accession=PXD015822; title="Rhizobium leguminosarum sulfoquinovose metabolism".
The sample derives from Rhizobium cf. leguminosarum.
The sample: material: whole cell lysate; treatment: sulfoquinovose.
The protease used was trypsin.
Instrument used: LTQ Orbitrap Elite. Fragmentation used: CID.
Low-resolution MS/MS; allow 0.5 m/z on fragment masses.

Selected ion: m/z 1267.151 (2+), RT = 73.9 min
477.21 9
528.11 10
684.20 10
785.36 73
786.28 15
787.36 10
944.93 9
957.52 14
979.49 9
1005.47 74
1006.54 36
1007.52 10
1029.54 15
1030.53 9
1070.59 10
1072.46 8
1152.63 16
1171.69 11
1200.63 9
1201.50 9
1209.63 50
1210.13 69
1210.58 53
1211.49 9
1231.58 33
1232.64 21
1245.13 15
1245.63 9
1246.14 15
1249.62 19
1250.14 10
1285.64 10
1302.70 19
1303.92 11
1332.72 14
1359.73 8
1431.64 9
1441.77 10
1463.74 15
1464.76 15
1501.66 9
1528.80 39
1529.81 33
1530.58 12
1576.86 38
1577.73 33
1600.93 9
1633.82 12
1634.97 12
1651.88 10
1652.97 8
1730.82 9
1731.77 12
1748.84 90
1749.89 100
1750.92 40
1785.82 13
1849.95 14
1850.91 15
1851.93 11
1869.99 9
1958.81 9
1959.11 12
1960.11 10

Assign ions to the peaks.
b4 at 477.21, y8 at 785.36, y8+i at 786.28, y10 at 957.52, y19^2 at 979.49, b9 at 1005.47, b9+i at 1006.54, y11 at 1070.59, y12 at 1201.50, y23^2 at 1210.13, b11 at 1231.58, b11+i at 1232.64, y13-17 at 1285.64, y13 at 1302.70, b12 at 1332.72, y14 at 1431.64, b13 at 1463.74, b13+i at 1464.76, y15 at 1528.80, y15+i at 1529.81, b14 at 1576.86, b14+i at 1577.73, b15 at 1633.82, b15+i at 1634.97, b16-18 at 1730.82, b16-17 at 1731.77, b16 at 1748.84, b16+i at 1749.89, y17 at 1785.82, b17 at 1849.95, b17+i at 1850.91, y18-17 at 1869.99

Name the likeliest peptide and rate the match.
DYVVVATTRPETMLGDTGVAVNPK - firm

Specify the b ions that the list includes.
b4, b9, b11, b12, b13, b14, b15, b16 and b17.

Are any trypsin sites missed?
No site was missed.

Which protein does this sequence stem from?
Valine--tRNA ligase (valS, A0A154IA28, Rhizobium leguminosarum), residues 232 to 255 (other genes whose proteins hold it: 1).

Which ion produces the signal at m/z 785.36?
The signal at m/z 785.36 corresponds to y8, namely the last 8 residues (TGVAVNPK), charge 1+.